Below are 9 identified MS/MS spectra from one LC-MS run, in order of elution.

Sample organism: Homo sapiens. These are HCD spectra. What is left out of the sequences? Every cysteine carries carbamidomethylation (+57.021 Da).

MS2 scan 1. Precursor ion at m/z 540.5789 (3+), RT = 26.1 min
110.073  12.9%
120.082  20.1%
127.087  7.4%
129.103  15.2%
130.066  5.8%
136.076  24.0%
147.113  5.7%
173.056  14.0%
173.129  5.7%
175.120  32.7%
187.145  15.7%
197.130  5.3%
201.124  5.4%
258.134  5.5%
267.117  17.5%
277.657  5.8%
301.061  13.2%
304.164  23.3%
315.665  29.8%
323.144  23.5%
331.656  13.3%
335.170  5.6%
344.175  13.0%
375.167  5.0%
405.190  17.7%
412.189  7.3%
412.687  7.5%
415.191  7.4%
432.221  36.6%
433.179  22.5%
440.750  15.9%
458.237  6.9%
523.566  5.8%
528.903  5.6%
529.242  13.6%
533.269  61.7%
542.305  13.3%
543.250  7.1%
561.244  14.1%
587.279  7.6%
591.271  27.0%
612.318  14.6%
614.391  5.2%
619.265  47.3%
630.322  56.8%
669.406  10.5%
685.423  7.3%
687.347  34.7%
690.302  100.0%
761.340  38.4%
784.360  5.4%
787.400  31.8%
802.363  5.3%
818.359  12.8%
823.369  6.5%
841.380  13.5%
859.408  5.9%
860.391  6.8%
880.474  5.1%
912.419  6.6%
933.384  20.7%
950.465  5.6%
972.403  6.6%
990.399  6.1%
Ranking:
#1 (-17.03)-QPSHWAAGDGPTQER (confident, 99%)
Modifications: cyclisation to pyroglutamate on the N-terminus | Precursor error: +1.5 ppm
Ions assigned:
110.073  12.9% <Imm-H>
120.082  20.1% <?>
127.087  7.4% <?>
129.103  15.2% <?>
130.066  5.8% <?>
136.076  24.0% <?>
147.113  5.7% <?>
173.056  14.0% <internal GD>
173.129  5.7% <?>
175.120  32.7% <y(1)>
187.145  15.7% <?>
197.130  5.3% <?>
201.124  5.4% <?>
258.134  5.5% <y(4)-H2O^2>
267.117  17.5% <?>
277.657  5.8% <?>
301.061  13.2% <?>
304.164  23.3% <y(2)>
315.665  29.8% <y(5)^2>
323.144  23.5% <?>
331.656  13.3% <?>
335.170  5.6% <y(6)-H2O^2>
344.175  13.0% <y(6)^2>
375.167  5.0% <?>
405.190  17.7% <a(4)>
412.189  7.3% <?>
412.687  7.5% <?>
415.191  7.4% <y(3)-NH3>
432.221  36.6% <y(3)>
433.179  22.5% <b(4)>
440.750  15.9% <?>
458.237  6.9% <?>
523.566  5.8% <?>
528.903  5.6% <?>
529.242  13.6% <?>
533.269  61.7% <y(4)>
542.305  13.3% <?>
543.250  7.1% <?>
561.244  14.1% <?>
587.279  7.6% <?>
591.271  27.0% <a(5)>
612.318  14.6% <y(5)-H2O>
614.391  5.2% <?>
619.265  47.3% <b(5)>
630.322  56.8% <y(5)>
669.406  10.5% <?>
685.423  7.3% <?>
687.347  34.7% <y(6)>
690.302  100.0% <b(6)>
761.340  38.4% <b(7)>
784.360  5.4% <y(7)-H2O>
787.400  31.8% <?>
802.363  5.3% <y(7)>
818.359  12.8% <b(8)>
823.369  6.5% <?>
841.380  13.5% <y(8)-H2O>
859.408  5.9% <?>
860.391  6.8% <?>
880.474  5.1% <?>
912.419  6.6% <y(9)-H2O>
933.384  20.7% <b(9)>
950.465  5.6% <?>
972.403  6.6% <b(10)-H2O>
990.399  6.1% <b(10)>

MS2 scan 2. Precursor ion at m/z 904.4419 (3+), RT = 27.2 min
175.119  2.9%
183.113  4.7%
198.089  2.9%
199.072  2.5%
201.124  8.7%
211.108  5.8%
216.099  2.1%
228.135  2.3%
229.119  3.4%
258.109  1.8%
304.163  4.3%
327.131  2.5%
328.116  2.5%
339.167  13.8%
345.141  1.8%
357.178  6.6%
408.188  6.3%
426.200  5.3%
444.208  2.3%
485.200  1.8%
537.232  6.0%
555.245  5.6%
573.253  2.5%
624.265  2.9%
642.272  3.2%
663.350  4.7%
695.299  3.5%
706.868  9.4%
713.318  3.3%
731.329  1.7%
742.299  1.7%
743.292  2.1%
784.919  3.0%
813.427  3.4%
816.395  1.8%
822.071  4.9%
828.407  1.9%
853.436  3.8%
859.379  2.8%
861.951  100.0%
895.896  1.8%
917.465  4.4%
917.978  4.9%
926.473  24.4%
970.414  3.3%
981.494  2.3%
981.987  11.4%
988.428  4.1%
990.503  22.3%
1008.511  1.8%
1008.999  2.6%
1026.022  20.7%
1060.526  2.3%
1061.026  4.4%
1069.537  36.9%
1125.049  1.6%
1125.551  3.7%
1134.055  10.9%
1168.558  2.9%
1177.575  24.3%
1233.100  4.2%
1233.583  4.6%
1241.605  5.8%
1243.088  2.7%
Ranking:
#1 EVQSESAQEPGGVSPAEAQRAWWVL (fairly confident, 90%)
Modifications: none | Precursor error: +1.9 ppm
Ions assigned:
175.119  2.9% <?>
183.113  4.7% <?>
198.089  2.9% <?>
199.072  2.5% <?>
201.124  8.7% <a(2)>
211.108  5.8% <b(2)-H2O>
216.099  2.1% <?>
228.135  2.3% <?>
229.119  3.4% <b(2)>
258.109  1.8% <?>
304.163  4.3% <?>
327.131  2.5% <internal QSE-H2O>
328.116  2.5% <?>
339.167  13.8% <b(3)-H2O>
345.141  1.8% <internal QSE>
357.178  6.6% <b(3)>
408.188  6.3% <?>
426.200  5.3% <b(4)-H2O>
444.208  2.3% <b(4)>
485.200  1.8% <?>
537.232  6.0% <?>
555.245  5.6% <b(5)-H2O>
573.253  2.5% <b(5)>
624.265  2.9% <?>
642.272  3.2% <b(6)-H2O>
663.350  4.7% <?>
695.299  3.5% <?>
706.868  9.4% <?>
713.318  3.3% <b(7)-H2O>
731.329  1.7% <b(7)>
742.299  1.7% <?>
743.292  2.1% <?>
784.919  3.0% <?>
813.427  3.4% <y(6)-NH3>
816.395  1.8% <?>
822.071  4.9% <?>
828.407  1.9% <y(23)^3>
853.436  3.8% <y(16)-H2O^2>
859.379  2.8% <b(8)>
861.951  100.0% <?>
895.896  1.8% <?>
917.465  4.4% <?>
917.978  4.9% <y(17)-H2O^2>
926.473  24.4% <?>
970.414  3.3% <b(9)-H2O>
981.494  2.3% <?>
981.987  11.4% <y(18)-H2O^2>
988.428  4.1% <b(9)>
990.503  22.3% <?>
1008.511  1.8% <?>
1008.999  2.6% <?>
1026.022  20.7% <?>
1060.526  2.3% <?>
1061.026  4.4% <y(20)-H2O^2>
1069.537  36.9% <?>
1125.049  1.6% <?>
1125.551  3.7% <y(21)-H2O^2>
1134.055  10.9% <?>
1168.558  2.9% <?>
1177.575  24.3% <?>
1233.100  4.2% <y(23)-H2O^2>
1233.583  4.6% <y(23)-NH3^2>
1241.605  5.8% <?>
1243.088  2.7% <?>

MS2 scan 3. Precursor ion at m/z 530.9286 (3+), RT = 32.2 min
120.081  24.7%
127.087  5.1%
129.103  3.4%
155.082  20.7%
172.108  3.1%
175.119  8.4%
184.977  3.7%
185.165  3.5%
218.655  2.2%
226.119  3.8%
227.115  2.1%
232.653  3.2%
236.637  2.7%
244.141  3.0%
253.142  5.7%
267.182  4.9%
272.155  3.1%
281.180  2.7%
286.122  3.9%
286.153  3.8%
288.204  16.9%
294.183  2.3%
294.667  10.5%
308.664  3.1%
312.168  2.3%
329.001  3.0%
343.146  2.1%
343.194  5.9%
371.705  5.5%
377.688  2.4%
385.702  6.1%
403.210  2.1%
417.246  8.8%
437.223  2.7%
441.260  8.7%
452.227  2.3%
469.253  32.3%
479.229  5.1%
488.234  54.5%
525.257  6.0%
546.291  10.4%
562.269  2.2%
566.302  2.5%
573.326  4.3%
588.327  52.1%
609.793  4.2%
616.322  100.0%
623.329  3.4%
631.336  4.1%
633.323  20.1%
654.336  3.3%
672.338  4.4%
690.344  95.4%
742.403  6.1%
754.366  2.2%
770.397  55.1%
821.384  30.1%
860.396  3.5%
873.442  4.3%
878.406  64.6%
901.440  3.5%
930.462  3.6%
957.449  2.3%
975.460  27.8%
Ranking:
#1 SRGPAFPGMGSEELR (confident, 99%)
Modifications: none | Precursor error: +1.2 ppm
Ions assigned:
120.081  24.7% <Imm-F>
127.087  5.1% <internal GP-CO>
129.103  3.4% <?>
155.082  20.7% <internal GP>
172.108  3.1% <?>
175.119  8.4% <y(1)>
184.977  3.7% <?>
185.165  3.5% <?>
218.655  2.2% <?>
226.119  3.8% <internal GPA>
227.115  2.1% <b(2)-NH3>
232.653  3.2% <?>
236.637  2.7% <?>
244.141  3.0% <b(2)>
253.142  5.7% <?>
267.182  4.9% <?>
272.155  3.1% <?>
281.180  2.7% <?>
286.122  3.9% <internal PGM>
286.153  3.8% <?>
288.204  16.9% <y(2)>
294.183  2.3% <?>
294.667  10.5% <?>
308.664  3.1% <b(6)^2>
312.168  2.3% <?>
329.001  3.0% <?>
343.146  2.1% <internal PGMG>
343.194  5.9% <?>
371.705  5.5% <?>
377.688  2.4% <?>
385.702  6.1% <b(8)^2>
403.210  2.1% <?>
417.246  8.8% <y(3)>
437.223  2.7% <?>
441.260  8.7% <a(5)>
452.227  2.3% <b(5)-NH3>
469.253  32.3% <b(5)>
479.229  5.1% <y(9)-H2O^2>
488.234  54.5% <y(9)^2>
525.257  6.0% <precursor-NH3^3>
546.291  10.4% <y(4)>
562.269  2.2% <?>
566.302  2.5% <?>
573.326  4.3% <?>
588.327  52.1% <a(6)>
609.793  4.2% <?>
616.322  100.0% <b(6)>
623.329  3.4% <?>
631.336  4.1% <?>
633.323  20.1% <y(5)>
654.336  3.3% <?>
672.338  4.4% <y(6)-H2O>
690.344  95.4% <y(6)>
742.403  6.1% <a(8)>
754.366  2.2% <?>
770.397  55.1% <b(8)>
821.384  30.1% <y(7)>
860.396  3.5% <y(8)-H2O>
873.442  4.3% <a(9)>
878.406  64.6% <y(8)>
901.440  3.5% <b(9)>
930.462  3.6% <?>
957.449  2.3% <y(9)-H2O>
975.460  27.8% <y(9)>

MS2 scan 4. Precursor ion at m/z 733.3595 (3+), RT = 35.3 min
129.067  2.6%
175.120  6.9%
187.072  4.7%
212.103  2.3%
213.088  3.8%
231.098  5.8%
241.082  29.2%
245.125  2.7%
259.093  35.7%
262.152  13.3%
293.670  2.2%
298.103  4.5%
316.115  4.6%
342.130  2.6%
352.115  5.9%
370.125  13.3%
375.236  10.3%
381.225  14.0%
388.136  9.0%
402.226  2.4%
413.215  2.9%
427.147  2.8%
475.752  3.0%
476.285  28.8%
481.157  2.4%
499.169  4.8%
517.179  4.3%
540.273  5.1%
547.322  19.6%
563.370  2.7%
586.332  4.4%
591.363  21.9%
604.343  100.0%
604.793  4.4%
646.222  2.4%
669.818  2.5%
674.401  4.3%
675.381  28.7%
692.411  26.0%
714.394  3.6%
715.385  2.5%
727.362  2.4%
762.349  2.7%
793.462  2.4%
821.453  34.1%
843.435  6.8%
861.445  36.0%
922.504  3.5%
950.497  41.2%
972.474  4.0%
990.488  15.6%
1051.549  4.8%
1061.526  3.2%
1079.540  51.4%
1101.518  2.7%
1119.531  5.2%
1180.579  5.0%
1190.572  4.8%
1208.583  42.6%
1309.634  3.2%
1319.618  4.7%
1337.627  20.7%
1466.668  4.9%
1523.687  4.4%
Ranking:
#1 (-17.03)-QLRPLTEEEEEEGAGATLSR (confident, 99%)
Modifications: cyclisation to pyroglutamate on the N-terminus | Precursor error: +3.1 ppm
Ions assigned:
129.067  2.6% <internal GA>
175.120  6.9% <y(1)>
187.072  4.7% <internal EG>
212.103  2.3% <?>
213.088  3.8% <internal TE-H2O>
231.098  5.8% <internal TE>
241.082  29.2% <internal EE-H2O>
245.125  2.7% <y(2)-NH3>
259.093  35.7% <internal EE>
262.152  13.3% <y(2)>
293.670  2.2% <y(6)-H2O^2>
298.103  4.5% <internal EEG-H2O>
316.115  4.6% <internal EEG>
342.130  2.6% <?>
352.115  5.9% <?>
370.125  13.3% <internal EEE-H2O>
375.236  10.3% <y(3)>
381.225  14.0% <b(3)>
388.136  9.0% <internal EEE>
402.226  2.4% <b(7)-H2O^2>
413.215  2.9% <?>
427.147  2.8% <?>
475.752  3.0% <b(8)^2>
476.285  28.8% <y(4)>
481.157  2.4% <?>
499.169  4.8% <?>
517.179  4.3% <internal EEEE>
540.273  5.1% <b(9)^2>
547.322  19.6% <y(5)>
563.370  2.7% <a(5)>
586.332  4.4% <y(6)-H2O>
591.363  21.9% <b(5)>
604.343  100.0% <y(6)>
604.793  4.4% <b(10)^2>
646.222  2.4% <?>
669.818  2.5% <?>
674.401  4.3% <b(6)-H2O>
675.381  28.7% <y(7)>
692.411  26.0% <b(6)>
714.394  3.6% <y(8)-H2O>
715.385  2.5% <?>
727.362  2.4% <precursor-H2O^3>
762.349  2.7% <b(13)^2>
793.462  2.4% <a(7)>
821.453  34.1% <b(7)>
843.435  6.8% <y(9)-H2O>
861.445  36.0% <y(9)>
922.504  3.5% <a(8)>
950.497  41.2% <b(8)>
972.474  4.0% <y(10)-H2O>
990.488  15.6% <y(10)>
1051.549  4.8% <a(9)>
1061.526  3.2% <b(9)-H2O>
1079.540  51.4% <b(9)>
1101.518  2.7% <y(11)-H2O>
1119.531  5.2% <y(11)>
1180.579  5.0% <?>
1190.572  4.8% <b(10)-H2O>
1208.583  42.6% <b(10)>
1309.634  3.2% <a(11)>
1319.618  4.7% <b(11)-H2O>
1337.627  20.7% <b(11)>
1466.668  4.9% <b(12)>
1523.687  4.4% <b(13)>

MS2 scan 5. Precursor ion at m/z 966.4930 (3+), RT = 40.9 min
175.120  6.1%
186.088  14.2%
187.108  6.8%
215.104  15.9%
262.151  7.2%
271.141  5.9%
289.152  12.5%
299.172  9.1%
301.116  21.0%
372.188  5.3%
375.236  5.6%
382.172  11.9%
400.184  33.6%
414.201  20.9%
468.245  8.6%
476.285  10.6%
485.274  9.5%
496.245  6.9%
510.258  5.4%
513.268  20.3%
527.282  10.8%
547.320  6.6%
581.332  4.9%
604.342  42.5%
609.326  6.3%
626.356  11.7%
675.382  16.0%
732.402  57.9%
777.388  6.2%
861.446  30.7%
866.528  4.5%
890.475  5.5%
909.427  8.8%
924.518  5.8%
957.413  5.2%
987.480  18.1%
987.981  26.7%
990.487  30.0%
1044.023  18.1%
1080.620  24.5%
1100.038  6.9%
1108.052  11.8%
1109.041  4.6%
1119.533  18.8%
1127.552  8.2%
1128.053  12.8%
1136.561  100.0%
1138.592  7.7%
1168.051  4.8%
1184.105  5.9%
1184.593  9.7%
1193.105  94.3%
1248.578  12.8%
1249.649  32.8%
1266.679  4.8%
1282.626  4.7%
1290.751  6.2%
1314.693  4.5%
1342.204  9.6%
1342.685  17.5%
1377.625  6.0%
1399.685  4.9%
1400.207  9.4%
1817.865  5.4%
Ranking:
#1 VDGQILGQLRPLTEEEEEEGAGATLSR (confident, 99%)
Modifications: none | Precursor error: +5.4 ppm
Ions assigned:
175.120  6.1% <y(1)>
186.088  14.2% <internal GQ>
187.108  6.8% <a(2)>
215.104  15.9% <b(2)>
262.151  7.2% <y(2)>
271.141  5.9% <?>
289.152  12.5% <?>
299.172  9.1% <internal GQI>
301.116  21.0% <internal DGQ>
372.188  5.3% <a(4)>
375.236  5.6% <y(3)>
382.172  11.9% <b(4)-H2O>
400.184  33.6% <b(4)>
414.201  20.9% <internal DGQI>
468.245  8.6% <?>
476.285  10.6% <y(4)>
485.274  9.5% <a(5)>
496.245  6.9% <b(5)-NH3>
510.258  5.4% <?>
513.268  20.3% <b(5)>
527.282  10.8% <?>
547.320  6.6% <y(5)>
581.332  4.9% <?>
604.342  42.5% <y(6)>
609.326  6.3% <b(6)-NH3>
626.356  11.7% <b(6)>
675.382  16.0% <y(7)>
732.402  57.9% <y(8)>
777.388  6.2% <?>
861.446  30.7% <y(9)>
866.528  4.5% <?>
890.475  5.5% <?>
909.427  8.8% <y(17)^2>
924.518  5.8% <b(9)>
957.413  5.2% <?>
987.480  18.1% <y(18)^2>
987.981  26.7% <y(18)^2 iso1>
990.487  30.0% <y(10)>
1044.023  18.1% <y(19)^2>
1080.620  24.5% <b(10)>
1100.038  6.9% <?>
1108.052  11.8% <y(20)^2>
1109.041  4.6% <?>
1119.533  18.8% <y(11)>
1127.552  8.2% <y(21)-H2O^2>
1128.053  12.8% <y(21)-NH3^2>
1136.561  100.0% <y(21)^2>
1138.592  7.7% <?>
1168.051  4.8% <?>
1184.105  5.9% <y(22)-H2O^2>
1184.593  9.7% <y(22)-NH3^2>
1193.105  94.3% <y(22)^2>
1248.578  12.8% <y(12)>
1249.649  32.8% <y(23)^2>
1266.679  4.8% <?>
1282.626  4.7% <?>
1290.751  6.2% <b(12)>
1314.693  4.5% <?>
1342.204  9.6% <?>
1342.685  17.5% <?>
1377.625  6.0% <y(13)>
1399.685  4.9% <y(26)^2>
1400.207  9.4% <?>
1817.865  5.4% <y(17)>

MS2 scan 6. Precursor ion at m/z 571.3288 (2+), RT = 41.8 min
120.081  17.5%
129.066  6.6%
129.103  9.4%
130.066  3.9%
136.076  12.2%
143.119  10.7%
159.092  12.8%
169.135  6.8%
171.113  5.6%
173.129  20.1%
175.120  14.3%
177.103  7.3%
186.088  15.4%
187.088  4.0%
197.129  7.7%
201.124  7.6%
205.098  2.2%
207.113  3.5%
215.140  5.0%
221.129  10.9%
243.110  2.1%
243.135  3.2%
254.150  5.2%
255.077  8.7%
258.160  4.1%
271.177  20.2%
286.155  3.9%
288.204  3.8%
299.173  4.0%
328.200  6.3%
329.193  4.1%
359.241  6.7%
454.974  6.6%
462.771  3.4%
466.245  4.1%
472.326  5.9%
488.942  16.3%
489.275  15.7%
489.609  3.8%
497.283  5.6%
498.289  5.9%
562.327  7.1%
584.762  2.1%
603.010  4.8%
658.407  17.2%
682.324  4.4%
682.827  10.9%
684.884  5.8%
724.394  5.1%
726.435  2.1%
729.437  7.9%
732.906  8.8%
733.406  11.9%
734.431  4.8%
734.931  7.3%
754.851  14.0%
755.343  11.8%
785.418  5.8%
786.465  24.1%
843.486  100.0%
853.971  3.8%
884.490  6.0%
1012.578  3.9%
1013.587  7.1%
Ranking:
#1 GAGLGGAWLALR (confident, 99%)
Modifications: none | Precursor error: +2.3 ppm
Ions assigned:
120.081  17.5% <?>
129.066  6.6% <b(2)>
129.103  9.4% <?>
130.066  3.9% <?>
136.076  12.2% <?>
143.119  10.7% <internal GL-CO>
159.092  12.8% <Imm-W>
169.135  6.8% <?>
171.113  5.6% <internal GL>
173.129  20.1% <?>
175.120  14.3% <y(1)>
177.103  7.3% <?>
186.088  15.4% <b(3)>
187.088  4.0% <?>
197.129  7.7% <?>
201.124  7.6% <?>
205.098  2.2% <?>
207.113  3.5% <?>
215.140  5.0% <?>
221.129  10.9% <?>
243.110  2.1% <?>
243.135  3.2% <?>
254.150  5.2% <?>
255.077  8.7% <?>
258.160  4.1% <?>
271.177  20.2% <y(2)-NH3>
286.155  3.9% <?>
288.204  3.8% <y(2)>
299.173  4.0% <b(4)>
328.200  6.3% <?>
329.193  4.1% <?>
359.241  6.7% <y(3)>
454.974  6.6% <?>
462.771  3.4% <?>
466.245  4.1% <b(7)-H2O>
472.326  5.9% <y(4)>
488.942  16.3% <?>
489.275  15.7% <?>
489.609  3.8% <?>
497.283  5.6% <?>
498.289  5.9% <?>
562.327  7.1% <precursor-H2O^2>
584.762  2.1% <?>
603.010  4.8% <?>
658.407  17.2% <y(5)>
682.324  4.4% <?>
682.827  10.9% <?>
684.884  5.8% <?>
724.394  5.1% <?>
726.435  2.1% <?>
729.437  7.9% <y(6)>
732.906  8.8% <?>
733.406  11.9% <?>
734.431  4.8% <?>
734.931  7.3% <?>
754.851  14.0% <?>
755.343  11.8% <?>
785.418  5.8% <?>
786.465  24.1% <y(7)>
843.486  100.0% <y(8)>
853.971  3.8% <?>
884.490  6.0% <?>
1012.578  3.9% <?>
1013.587  7.1% <y(10)>

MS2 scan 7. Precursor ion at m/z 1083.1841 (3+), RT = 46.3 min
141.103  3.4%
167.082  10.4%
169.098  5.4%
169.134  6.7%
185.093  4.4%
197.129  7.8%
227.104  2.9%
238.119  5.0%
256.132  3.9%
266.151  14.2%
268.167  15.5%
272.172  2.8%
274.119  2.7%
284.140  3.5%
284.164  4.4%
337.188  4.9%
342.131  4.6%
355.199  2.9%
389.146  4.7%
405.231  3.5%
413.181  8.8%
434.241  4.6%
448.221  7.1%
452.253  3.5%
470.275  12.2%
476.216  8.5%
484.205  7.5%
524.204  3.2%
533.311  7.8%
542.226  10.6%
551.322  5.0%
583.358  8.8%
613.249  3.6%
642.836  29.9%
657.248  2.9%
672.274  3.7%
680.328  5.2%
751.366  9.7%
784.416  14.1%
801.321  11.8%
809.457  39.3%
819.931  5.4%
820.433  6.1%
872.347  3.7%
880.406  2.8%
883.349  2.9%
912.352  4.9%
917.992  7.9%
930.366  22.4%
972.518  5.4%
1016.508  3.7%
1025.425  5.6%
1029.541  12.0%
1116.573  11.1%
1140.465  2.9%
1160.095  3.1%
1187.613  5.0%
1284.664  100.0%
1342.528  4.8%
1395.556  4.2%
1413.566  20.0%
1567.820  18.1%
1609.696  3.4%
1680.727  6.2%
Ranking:
#1 SWDPWEEPEDAAPVAPSVPASGYPELPTPR (confident, 99%)
Modifications: none | Precursor error: +4.9 ppm
Ions assigned:
141.103  3.4% <internal AP-CO>
167.082  10.4% <internal PS-H2O>
169.098  5.4% <internal AP>
169.134  6.7% <internal PV-CO>
185.093  4.4% <internal PS>
197.129  7.8% <internal PV>
227.104  2.9% <internal EP>
238.119  5.0% <internal APS-H2O>
256.132  3.9% <internal APS>
266.151  14.2% <internal PSV-H2O>
268.167  15.5% <internal APV>
272.172  2.8% <y(2)>
274.119  2.7% <b(2)>
284.140  3.5% <internal PW>
284.164  4.4% <internal PSV>
337.188  4.9% <?>
342.131  4.6% <internal PED>
355.199  2.9% <internal VAPS>
389.146  4.7% <b(3)>
405.231  3.5% <y(7)^2>
413.181  8.8% <internal PWE>
434.241  4.6% <?>
448.221  7.1% <?>
452.253  3.5% <internal PVAPS>
470.275  12.2% <y(4)>
476.216  8.5% <internal PASGY>
484.205  7.5% <internal PEDAA>
524.204  3.2% <?>
533.311  7.8% <?>
542.226  10.6% <internal PWEE>
551.322  5.0% <internal PVAPSV>
583.358  8.8% <y(5)>
613.249  3.6% <?>
642.836  29.9% <y(12)^2>
657.248  2.9% <?>
672.274  3.7% <b(5)>
680.328  5.2% <?>
751.366  9.7% <?>
784.416  14.1% <y(15)^2>
801.321  11.8% <b(6)>
809.457  39.3% <y(7)>
819.931  5.4% <y(16)^2>
820.433  6.1% <y(16)^2 iso1>
872.347  3.7% <?>
880.406  2.8% <?>
883.349  2.9% <?>
912.352  4.9% <b(7)-H2O>
917.992  7.9% <y(18)^2>
930.366  22.4% <b(7)>
972.518  5.4% <y(8)>
1016.508  3.7% <?>
1025.425  5.6% <?>
1029.541  12.0% <y(9)>
1116.573  11.1% <y(10)>
1140.465  2.9% <?>
1160.095  3.1% <?>
1187.613  5.0% <y(11)>
1284.664  100.0% <y(12)>
1342.528  4.8% <b(11)>
1395.556  4.2% <b(12)-H2O>
1413.566  20.0% <b(12)>
1567.820  18.1% <y(15)>
1609.696  3.4% <b(14)>
1680.727  6.2% <b(15)>

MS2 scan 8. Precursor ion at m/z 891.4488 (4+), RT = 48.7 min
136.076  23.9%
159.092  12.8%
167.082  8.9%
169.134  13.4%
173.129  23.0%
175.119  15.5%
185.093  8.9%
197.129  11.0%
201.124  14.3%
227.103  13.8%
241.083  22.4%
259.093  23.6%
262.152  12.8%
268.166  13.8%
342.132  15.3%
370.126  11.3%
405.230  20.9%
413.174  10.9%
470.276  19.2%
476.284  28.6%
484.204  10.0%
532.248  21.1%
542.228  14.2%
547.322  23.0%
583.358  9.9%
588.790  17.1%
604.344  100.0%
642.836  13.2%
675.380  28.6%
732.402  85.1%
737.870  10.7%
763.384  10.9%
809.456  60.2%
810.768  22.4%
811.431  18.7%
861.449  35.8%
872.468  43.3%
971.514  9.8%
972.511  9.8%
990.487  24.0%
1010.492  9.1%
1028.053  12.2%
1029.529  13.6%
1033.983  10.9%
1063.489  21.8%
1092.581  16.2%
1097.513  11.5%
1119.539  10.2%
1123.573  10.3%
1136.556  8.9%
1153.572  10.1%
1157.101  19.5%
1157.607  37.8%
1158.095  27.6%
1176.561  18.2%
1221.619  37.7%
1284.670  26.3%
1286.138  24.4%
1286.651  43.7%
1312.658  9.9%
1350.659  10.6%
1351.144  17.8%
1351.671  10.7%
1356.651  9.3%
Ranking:
#1 RAWDHVDGQILGQLRPLTEEEEEEGAGATLSR (fairly confident, 90%)
Modifications: none | Precursor error: +6.0 ppm
Ions assigned:
136.076  23.9% <?>
159.092  12.8% <Imm-W>
167.082  8.9% <?>
169.134  13.4% <?>
173.129  23.0% <?>
175.119  15.5% <y(1)>
185.093  8.9% <?>
197.129  11.0% <?>
201.124  14.3% <?>
227.103  13.8% <?>
241.083  22.4% <?>
259.093  23.6% <?>
262.152  12.8% <y(2)>
268.166  13.8% <?>
342.132  15.3% <?>
370.126  11.3% <?>
405.230  20.9% <?>
413.174  10.9% <?>
470.276  19.2% <?>
476.284  28.6% <y(4)>
484.204  10.0% <?>
532.248  21.1% <?>
542.228  14.2% <?>
547.322  23.0% <y(5)>
583.358  9.9% <?>
588.790  17.1% <?>
604.344  100.0% <y(6)>
642.836  13.2% <?>
675.380  28.6% <y(7)>
732.402  85.1% <y(8)>
737.870  10.7% <?>
763.384  10.9% <?>
809.456  60.2% <?>
810.768  22.4% <?>
811.431  18.7% <?>
861.449  35.8% <y(9)>
872.468  43.3% <?>
971.514  9.8% <?>
972.511  9.8% <?>
990.487  24.0% <y(10)>
1010.492  9.1% <?>
1028.053  12.2% <?>
1029.529  13.6% <?>
1033.983  10.9% <?>
1063.489  21.8% <?>
1092.581  16.2% <?>
1097.513  11.5% <?>
1119.539  10.2% <y(11)>
1123.573  10.3% <?>
1136.556  8.9% <y(21)^2>
1153.572  10.1% <?>
1157.101  19.5% <?>
1157.607  37.8% <?>
1158.095  27.6% <b(20)^2>
1176.561  18.2% <?>
1221.619  37.7% <?>
1284.670  26.3% <?>
1286.138  24.4% <?>
1286.651  43.7% <?>
1312.658  9.9% <?>
1350.659  10.6% <?>
1351.144  17.8% <?>
1351.671  10.7% <b(23)^2>
1356.651  9.3% <?>

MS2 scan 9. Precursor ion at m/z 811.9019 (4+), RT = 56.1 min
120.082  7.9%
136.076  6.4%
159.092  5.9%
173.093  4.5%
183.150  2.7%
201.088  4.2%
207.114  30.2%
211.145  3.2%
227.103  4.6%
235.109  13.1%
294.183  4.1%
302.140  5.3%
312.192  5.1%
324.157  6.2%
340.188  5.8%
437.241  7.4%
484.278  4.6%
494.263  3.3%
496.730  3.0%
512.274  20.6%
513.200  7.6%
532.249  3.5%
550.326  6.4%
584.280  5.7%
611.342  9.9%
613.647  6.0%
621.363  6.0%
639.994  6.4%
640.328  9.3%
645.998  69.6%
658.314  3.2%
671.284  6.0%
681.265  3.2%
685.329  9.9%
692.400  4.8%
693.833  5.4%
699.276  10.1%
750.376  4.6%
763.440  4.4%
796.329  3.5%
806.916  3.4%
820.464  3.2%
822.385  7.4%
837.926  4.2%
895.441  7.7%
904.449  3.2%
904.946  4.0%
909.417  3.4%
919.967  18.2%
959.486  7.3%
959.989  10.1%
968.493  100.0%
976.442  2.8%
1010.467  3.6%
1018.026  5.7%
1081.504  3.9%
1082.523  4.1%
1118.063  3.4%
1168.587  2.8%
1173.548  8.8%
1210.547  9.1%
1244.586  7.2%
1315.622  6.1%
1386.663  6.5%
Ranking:
#1 SFYDWPLTAEVPPELLAAAGFFHTGHQDK (confident, 99%)
Modifications: none | Precursor error: +3.7 ppm
Ions assigned:
120.082  7.9% <Imm-F>
136.076  6.4% <Imm-Y>
159.092  5.9% <Imm-W>
173.093  4.5% <internal TA>
183.150  2.7% <internal PL-CO>
201.088  4.2% <internal AE>
207.114  30.2% <a(2)>
211.145  3.2% <internal PL>
227.103  4.6% <internal PE>
235.109  13.1% <b(2)>
294.183  4.1% <internal VPP>
302.140  5.3% <?>
312.192  5.1% <internal PLT>
324.157  6.2% <internal PPE>
340.188  5.8% <internal PEL>
437.241  7.4% <internal PPEL>
484.278  4.6% <?>
494.263  3.3% <?>
496.730  3.0% <?>
512.274  20.6% <internal PLTAE>
513.200  7.6% <b(4)>
532.249  3.5% <?>
550.326  6.4% <internal PPELL>
584.280  5.7% <y(5)>
611.342  9.9% <internal PLTAEV>
613.647  6.0% <y(17)^3>
621.363  6.0% <internal PPELLA>
639.994  6.4% <?>
640.328  9.3% <?>
645.998  69.6% <y(18)^3>
658.314  3.2% <y(12)^2>
671.284  6.0% <a(5)>
681.265  3.2% <b(5)-H2O>
685.329  9.9% <y(6)>
692.400  4.8% <?>
693.833  5.4% <y(13)^2>
699.276  10.1% <b(5)>
750.376  4.6% <y(14)^2>
763.440  4.4% <?>
796.329  3.5% <b(6)>
806.916  3.4% <y(15)^2>
820.464  3.2% <?>
822.385  7.4% <y(7)>
837.926  4.2% <?>
895.441  7.7% <?>
904.449  3.2% <?>
904.946  4.0% <?>
909.417  3.4% <b(7)>
919.967  18.2% <y(17)^2>
959.486  7.3% <y(18)-H2O^2>
959.989  10.1% <y(18)-NH3^2>
968.493  100.0% <y(18)^2>
976.442  2.8% <?>
1010.467  3.6% <b(8)>
1018.026  5.7% <y(19)^2>
1081.504  3.9% <b(9)>
1082.523  4.1% <?>
1118.063  3.4% <y(21)^2>
1168.587  2.8% <y(22)^2>
1173.548  8.8% <y(10)>
1210.547  9.1% <b(10)>
1244.586  7.2% <y(11)>
1315.622  6.1% <y(12)>
1386.663  6.5% <y(13)>